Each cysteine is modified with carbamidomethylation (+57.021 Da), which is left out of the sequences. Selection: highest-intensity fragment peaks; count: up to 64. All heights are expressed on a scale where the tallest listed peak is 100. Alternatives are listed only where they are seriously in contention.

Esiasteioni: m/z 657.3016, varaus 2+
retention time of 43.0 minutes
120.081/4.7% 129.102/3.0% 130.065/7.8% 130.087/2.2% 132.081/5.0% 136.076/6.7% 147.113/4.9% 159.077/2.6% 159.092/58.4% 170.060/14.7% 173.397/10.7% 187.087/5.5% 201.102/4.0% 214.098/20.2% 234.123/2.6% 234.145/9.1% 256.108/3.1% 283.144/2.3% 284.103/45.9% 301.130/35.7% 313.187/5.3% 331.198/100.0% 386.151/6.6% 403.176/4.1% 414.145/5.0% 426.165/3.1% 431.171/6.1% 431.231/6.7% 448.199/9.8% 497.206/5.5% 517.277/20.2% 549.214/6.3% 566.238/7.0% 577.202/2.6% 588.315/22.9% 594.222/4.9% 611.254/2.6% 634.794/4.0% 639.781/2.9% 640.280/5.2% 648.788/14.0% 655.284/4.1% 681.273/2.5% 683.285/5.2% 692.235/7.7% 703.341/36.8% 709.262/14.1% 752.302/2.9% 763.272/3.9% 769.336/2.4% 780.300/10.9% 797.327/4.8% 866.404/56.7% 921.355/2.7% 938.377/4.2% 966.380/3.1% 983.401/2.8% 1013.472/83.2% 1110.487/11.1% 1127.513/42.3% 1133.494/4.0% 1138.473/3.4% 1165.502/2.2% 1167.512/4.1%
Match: WNFYDAWPSK (prob. 99%)
Mods: none
Monoisotopic mass: 1312.5877 Da
Bonds covered: 9 of 9
Taxon: Ferrimicrobium acidiphilum
Neutral mass: 1312.589 Da
Stretches of unproven order: none
Peak annotations:
120.081  immonium F
129.102  y(1)-H2O
130.087  y(1)-NH3
136.076  immonium Y
147.113  y(1)
159.092  immonium W
234.145  y(2)
284.103  b(2)-NH3
301.130  b(2)
313.187  y(3)-H2O
331.198  y(3)
426.165  int FYD
431.171  b(3)-NH3
448.199  b(3)
497.206  int FYDA
517.277  y(4)
588.315  y(5)
648.788  parent-NH3++
703.341  y(6)
709.262  b(5)-NH3
780.300  b(6)-NH3
797.327  b(6)
866.404  y(7)
966.380  b(7)-NH3
983.401  b(7)
1013.472  y(8)
1110.487  y(9)-NH3
1127.513  y(9)

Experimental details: The sample is from Ferrimicrobium acidiphilum DSM 19497. The digesting enzyme was trypsin. These are HCD spectra acquired on Orbitrap Fusion.